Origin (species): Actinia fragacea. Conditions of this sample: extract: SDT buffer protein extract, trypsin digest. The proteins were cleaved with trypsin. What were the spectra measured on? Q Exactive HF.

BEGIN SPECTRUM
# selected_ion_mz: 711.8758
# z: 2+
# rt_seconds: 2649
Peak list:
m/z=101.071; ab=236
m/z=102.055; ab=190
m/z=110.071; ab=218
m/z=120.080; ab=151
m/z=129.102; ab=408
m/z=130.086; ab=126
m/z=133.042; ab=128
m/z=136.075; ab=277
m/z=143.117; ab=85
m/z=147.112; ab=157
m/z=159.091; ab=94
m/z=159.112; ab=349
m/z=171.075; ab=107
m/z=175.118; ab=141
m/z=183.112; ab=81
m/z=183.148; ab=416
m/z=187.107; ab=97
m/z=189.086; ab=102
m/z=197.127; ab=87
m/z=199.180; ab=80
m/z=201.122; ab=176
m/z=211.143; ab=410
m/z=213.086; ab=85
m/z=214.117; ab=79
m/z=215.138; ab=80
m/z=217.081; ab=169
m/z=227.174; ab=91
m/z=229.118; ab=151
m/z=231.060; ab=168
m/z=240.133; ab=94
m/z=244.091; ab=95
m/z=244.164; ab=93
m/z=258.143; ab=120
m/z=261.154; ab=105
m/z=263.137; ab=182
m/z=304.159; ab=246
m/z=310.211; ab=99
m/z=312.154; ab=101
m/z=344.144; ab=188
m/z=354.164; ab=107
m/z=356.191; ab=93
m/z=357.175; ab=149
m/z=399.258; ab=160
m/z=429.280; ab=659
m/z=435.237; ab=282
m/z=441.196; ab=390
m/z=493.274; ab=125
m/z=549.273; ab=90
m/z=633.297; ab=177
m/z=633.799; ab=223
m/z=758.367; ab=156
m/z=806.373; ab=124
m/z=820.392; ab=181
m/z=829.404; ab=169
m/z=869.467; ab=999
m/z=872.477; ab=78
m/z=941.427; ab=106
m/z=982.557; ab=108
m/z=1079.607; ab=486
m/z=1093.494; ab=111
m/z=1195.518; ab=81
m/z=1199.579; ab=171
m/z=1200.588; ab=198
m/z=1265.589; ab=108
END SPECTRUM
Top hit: DDLPLPLDDPGKK [firm]
PTMs: none; Elemental formula: C63H103N15O22; Backbone bonds with an ion: 6 of 12
Identified fragments: [(147.112, "y1"), (429.280, "y4"), (869.467, "y8"), (435.237, "y8^2"), (982.557, "y9"), (1079.607, "y10"), (231.060, "b2"), (344.144, "b3"), (441.196, "b4"), (129.102, "y1-18"), (130.086, "y1-17")]